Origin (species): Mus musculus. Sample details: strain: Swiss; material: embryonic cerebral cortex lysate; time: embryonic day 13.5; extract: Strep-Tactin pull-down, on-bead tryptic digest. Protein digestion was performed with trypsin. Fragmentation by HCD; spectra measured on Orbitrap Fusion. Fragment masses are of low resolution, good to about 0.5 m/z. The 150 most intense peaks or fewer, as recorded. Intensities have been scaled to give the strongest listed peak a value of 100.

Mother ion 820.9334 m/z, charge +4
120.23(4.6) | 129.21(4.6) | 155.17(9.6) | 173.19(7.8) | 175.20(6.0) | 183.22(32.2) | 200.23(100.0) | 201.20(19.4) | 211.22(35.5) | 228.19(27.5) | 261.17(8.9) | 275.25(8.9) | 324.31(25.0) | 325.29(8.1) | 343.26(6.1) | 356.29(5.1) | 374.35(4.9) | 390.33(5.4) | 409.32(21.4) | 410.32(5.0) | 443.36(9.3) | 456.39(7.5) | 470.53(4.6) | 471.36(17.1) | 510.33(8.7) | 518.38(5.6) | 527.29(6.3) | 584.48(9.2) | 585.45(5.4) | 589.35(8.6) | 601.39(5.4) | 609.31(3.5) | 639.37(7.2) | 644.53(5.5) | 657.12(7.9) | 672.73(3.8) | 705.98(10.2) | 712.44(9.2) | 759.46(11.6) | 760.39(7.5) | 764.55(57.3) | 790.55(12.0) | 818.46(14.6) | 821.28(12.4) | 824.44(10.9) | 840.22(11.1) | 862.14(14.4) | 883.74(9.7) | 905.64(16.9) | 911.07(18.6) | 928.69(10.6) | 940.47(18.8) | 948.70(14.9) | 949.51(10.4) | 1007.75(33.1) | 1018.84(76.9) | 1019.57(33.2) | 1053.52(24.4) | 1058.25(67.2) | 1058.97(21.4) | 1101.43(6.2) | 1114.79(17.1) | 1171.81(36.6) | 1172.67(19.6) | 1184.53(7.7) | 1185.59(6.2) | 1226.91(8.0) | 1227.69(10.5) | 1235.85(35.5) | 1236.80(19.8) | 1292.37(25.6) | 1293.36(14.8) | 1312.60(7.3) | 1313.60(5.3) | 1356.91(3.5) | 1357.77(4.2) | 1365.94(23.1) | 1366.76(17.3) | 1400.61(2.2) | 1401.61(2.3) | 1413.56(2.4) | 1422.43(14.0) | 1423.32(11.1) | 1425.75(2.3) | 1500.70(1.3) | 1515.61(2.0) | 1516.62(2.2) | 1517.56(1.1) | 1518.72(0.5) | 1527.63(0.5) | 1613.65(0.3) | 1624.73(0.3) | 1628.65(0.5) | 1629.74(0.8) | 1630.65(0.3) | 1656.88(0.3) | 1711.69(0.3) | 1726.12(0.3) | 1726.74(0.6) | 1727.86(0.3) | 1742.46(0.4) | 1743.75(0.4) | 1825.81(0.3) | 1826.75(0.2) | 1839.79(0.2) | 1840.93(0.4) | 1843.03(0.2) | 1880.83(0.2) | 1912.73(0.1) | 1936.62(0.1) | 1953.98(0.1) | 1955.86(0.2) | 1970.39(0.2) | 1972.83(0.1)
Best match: NIPLLFLQNITGFMVGRDYEAEGIAKDGAK (very strong)
Formula: C148H234N38O44S
Precursor mass error: +2.5 ppm
Matched intensity: 53%
Protein match: Methylcrotonoyl-CoA carboxylase beta chain, mitochondrial (Mccc2, Q3ULD5)
Position in protein: 395-424
Species: Mus musculus
Measured neutral mass: 3279.704 Da
Residues whose order the peaks leave open: N1-I2, P3-L4, G12-F13, G16-E22, G23-I24, G28-K30
Fragment ions: 120.23 F immonium, 129.21 y1-18, 200.23 a2 or y2-18, 211.22 b2-17, 228.19 b2, 275.25 y3, 390.33 y4, 518.38 y5, 589.35 y6, 705.98 y20^3, 759.46 y8, 760.39 y8 M+1, 790.55 y15^2, 824.44 y23^3, 840.22 y16^2, 862.14 y24^3, 905.64 y17^2, 911.07 y25^3, 948.70 y26^3, 1007.75 y19^2, 1018.84 y28^3, 1053.52 b9, 1058.25 y20^2, 1114.79 y21^2, 1171.81 y22^2, 1235.85 y23^2, 1292.37 y24^2, 1356.91 y25-18^2, 1365.94 y25^2, 1422.43 y26^2